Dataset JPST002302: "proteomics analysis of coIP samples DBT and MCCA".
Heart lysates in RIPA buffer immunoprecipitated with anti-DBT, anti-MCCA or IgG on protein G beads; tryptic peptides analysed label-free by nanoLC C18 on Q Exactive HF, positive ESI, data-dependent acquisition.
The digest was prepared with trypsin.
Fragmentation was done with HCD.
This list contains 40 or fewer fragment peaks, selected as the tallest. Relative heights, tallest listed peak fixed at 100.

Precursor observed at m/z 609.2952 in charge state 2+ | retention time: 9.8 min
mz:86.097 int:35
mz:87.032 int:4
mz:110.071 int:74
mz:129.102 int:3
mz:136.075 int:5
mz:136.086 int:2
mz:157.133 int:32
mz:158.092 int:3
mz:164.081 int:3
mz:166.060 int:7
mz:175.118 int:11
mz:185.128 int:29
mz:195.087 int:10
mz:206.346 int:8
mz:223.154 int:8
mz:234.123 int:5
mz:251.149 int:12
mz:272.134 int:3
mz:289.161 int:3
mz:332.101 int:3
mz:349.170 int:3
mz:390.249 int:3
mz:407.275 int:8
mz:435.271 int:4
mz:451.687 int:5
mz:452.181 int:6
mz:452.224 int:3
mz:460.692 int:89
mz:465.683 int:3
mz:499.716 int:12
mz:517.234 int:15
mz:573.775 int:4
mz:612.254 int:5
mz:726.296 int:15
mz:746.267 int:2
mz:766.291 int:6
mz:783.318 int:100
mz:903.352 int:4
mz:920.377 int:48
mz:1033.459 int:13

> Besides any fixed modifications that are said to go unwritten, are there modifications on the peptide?
Yes. Modification list: carbamidomethylation on C7.

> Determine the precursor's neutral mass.
1216.576 Da, calculated as (m/z − 1.00728) × 2.

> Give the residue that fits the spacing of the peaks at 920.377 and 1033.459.
Observed 113.082, residue mass 113.084, matched to leucine or isoleucine (L/I).

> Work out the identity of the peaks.
y1 +R = 175.118; y2 +N = 289.161; y3 +Y = 452.224; y4 +C[Carbamidomethyl] = 612.254; y5 +N = 726.296; y6 +G = 783.318; y7 +H = 920.377; y7(2+) = 460.692; y8 +L = 1033.459; y8(2+) = 517.234; y9(2+) +L = 573.775; b2 +AL = 185.128; b4 +LH = 435.271; y1-NH3 = 158.092; y2-NH3 = 272.134; y6-NH3 = 766.291; y7-NH3 = 903.352; y7-NH3(2+) = 452.181; a2 = 157.133; a4 = 407.275; internal HG = 195.087; internal LH-CO = 223.154; internal LH = 251.149; internal GNC[Carbamidomethyl] = 332.101; L/I immonium = 86.097; H immonium = 110.071; Y immonium = 136.075

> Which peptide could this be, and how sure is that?
ALLHGNC[Carbamidomethyl]YNR
Match probability: 99%

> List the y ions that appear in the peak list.
y1, y2, y3, y4, y5, y6, y7, y8 and y9.